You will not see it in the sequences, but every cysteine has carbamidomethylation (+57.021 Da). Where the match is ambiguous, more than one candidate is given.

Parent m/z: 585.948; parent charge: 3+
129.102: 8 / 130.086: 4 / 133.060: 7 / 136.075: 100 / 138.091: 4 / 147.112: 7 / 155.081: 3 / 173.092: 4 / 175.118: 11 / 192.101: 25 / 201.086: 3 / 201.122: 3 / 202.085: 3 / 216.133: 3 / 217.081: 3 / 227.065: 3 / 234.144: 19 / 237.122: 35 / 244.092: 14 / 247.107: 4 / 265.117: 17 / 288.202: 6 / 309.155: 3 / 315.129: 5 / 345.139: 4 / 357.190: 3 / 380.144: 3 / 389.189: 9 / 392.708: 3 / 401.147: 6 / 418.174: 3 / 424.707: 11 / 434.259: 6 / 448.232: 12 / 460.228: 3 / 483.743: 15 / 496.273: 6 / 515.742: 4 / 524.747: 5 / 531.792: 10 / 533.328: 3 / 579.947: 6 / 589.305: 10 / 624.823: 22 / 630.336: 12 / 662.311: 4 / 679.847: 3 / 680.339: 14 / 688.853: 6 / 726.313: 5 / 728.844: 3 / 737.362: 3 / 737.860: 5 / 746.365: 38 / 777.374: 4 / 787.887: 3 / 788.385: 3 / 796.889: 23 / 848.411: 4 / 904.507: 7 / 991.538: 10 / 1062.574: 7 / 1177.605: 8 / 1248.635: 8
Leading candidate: not identified

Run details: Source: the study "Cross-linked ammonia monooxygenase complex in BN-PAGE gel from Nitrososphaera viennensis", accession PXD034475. The sample was taken from Nitrososphaera viennensis EN76. Experimental condition: strain: EN76; material: membrane protein complex (ammonia monooxygenase band); treatment: DSSO cross-linking; medium: freshwater medium with ammonium chloride and pyruvate, continuous culture; extract: DDM membrane extract, BN-PAGE band 7. Protein digestion was performed with trypsin. Setup: Q Exactive HF, HCD.